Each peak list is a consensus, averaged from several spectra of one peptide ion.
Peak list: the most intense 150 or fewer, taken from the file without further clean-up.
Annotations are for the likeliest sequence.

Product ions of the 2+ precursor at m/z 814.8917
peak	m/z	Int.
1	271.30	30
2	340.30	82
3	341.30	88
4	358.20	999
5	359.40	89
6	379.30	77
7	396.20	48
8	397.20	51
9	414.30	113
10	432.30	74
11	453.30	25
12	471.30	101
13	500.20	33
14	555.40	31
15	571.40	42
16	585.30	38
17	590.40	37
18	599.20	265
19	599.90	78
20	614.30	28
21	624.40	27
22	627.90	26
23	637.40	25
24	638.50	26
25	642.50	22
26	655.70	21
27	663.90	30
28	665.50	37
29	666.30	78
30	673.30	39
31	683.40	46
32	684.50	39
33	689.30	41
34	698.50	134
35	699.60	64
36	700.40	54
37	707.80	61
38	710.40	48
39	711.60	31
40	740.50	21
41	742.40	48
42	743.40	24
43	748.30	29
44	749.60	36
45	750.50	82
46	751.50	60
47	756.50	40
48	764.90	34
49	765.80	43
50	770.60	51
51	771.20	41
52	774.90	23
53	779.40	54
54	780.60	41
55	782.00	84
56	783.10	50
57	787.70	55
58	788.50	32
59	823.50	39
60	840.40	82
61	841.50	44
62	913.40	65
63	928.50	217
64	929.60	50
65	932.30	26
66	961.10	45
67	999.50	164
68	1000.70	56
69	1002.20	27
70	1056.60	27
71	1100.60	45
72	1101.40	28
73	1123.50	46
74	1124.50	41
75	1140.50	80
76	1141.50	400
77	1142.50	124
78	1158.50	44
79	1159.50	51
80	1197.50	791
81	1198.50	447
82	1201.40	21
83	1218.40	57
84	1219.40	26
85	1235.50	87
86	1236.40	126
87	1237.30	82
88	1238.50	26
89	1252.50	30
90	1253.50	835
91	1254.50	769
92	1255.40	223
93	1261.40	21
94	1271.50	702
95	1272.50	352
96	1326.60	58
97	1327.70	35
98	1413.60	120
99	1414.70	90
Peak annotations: 358.20 [y3+], 1253.50 [b12-H2O+], 1197.50 [y11+], 1254.50 [b12-H2O+ M+1], 1271.50 [b12+], 1198.50 [y11+ M+1], 1141.50 [b11-NH3+], 1272.50 [b12+ M+1], 599.20 [y11++], 928.50 [y8+], 999.50 [y9+], 698.50 [y6+], 1142.50 [b11-NH3+ M+1], 1413.60 [y13+], 414.30 [b4-H2O+], 471.30 [y4+], 1414.70 [y13+ M+1], 359.40 [y3+ M+1], 340.30 [y3-H2O+], 1140.50 [b11-H2O+], 432.30 [b4+], 913.40 [b9-H2O+], 699.60 [y6+ M+1], 1326.60 [y12+], 929.60 [y8+ M+1], 683.40 [b7-H2O+], 1100.60 [y10+], 1158.50 [b11+], 1327.70 [y12+ M+1], 1101.40 [y10+ M+1], 453.30 [y4-H2O+]
Sequence: QSSEPTADDNLIPNK 99%
Modifications: none; Calculated monoisotopic mass: 1627.7689 Da; Protein match: Cell fusion protein cfr1 (cfr1, Q92357); Species: Schizosaccharomyces pombe; Order taken from the database: Q1-S2, N10-L11, P13-K15

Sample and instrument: Species of origin: Schizosaccharomyces pombe. The technique used to fragment the peptides was CID. Fragment tolerance: 0.5 m/z.